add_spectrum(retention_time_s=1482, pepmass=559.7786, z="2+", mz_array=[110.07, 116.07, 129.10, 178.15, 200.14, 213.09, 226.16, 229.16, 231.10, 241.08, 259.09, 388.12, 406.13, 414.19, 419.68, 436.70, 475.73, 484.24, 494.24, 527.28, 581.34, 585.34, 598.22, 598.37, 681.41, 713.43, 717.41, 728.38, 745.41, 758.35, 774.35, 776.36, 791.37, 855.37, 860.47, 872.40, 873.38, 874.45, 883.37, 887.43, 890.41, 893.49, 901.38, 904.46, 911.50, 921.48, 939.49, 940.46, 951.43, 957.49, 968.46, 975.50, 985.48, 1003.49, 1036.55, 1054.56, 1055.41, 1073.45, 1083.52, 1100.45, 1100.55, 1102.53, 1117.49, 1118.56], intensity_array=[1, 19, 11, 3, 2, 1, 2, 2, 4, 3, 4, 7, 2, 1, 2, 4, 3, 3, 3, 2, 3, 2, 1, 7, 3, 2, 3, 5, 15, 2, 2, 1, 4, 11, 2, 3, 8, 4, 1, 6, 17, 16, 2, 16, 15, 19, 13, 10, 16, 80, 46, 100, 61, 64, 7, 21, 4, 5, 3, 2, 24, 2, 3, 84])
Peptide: EEM[Oxidation]KKNNIP (confidence 99%)
Calculated mass: 1117.5438 Da | Precursor error: -1.0 ppm | Backbone bonds with an ion: 6 of 8 | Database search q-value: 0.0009 | Protein: eIF5-mimic protein 2 (BZW1, Q7L1Q6) | Measured neutral mass: 1117.543 Da | Order not fixed by the main ion series: K5-N6
Peak annotations: 116.07 = y1; 229.16 = y2; 585.34 = y5; 713.43 = y6; 860.47 = y7; 259.09 = b2; 406.13 = b3; 776.36 = b6; 890.41 = b7; 1003.49 = b8; 241.08 = b2-H2O; 388.12 = b3-H2O; 758.35 = b6-H2O; 872.40 = b7-H2O; 873.38 = b7-NH3; 436.70 = b7-H2O(2+); 939.49 = b8-CH4SO; 985.48 = b8-H2O; 231.10 = a2; 975.50 = a8; 1118.56 = precursor

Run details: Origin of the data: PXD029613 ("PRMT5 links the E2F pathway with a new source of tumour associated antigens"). The sample derives from Homo sapiens. Immunopeptidomics of HLA class I peptides from HCT116 colon cancer cells treated with the PRMT5 inhibitor T1-44 or DMSO vehicle. The aim is to find retained-intron-derived peptides presented on MHC class I after PRMT5 inhibition. The sample: strain: HCT116; material: colon cancer cells. Keep in mind that nobody digested this sample with a protease before measuring it. Instrument used: Orbitrap Fusion Lumos.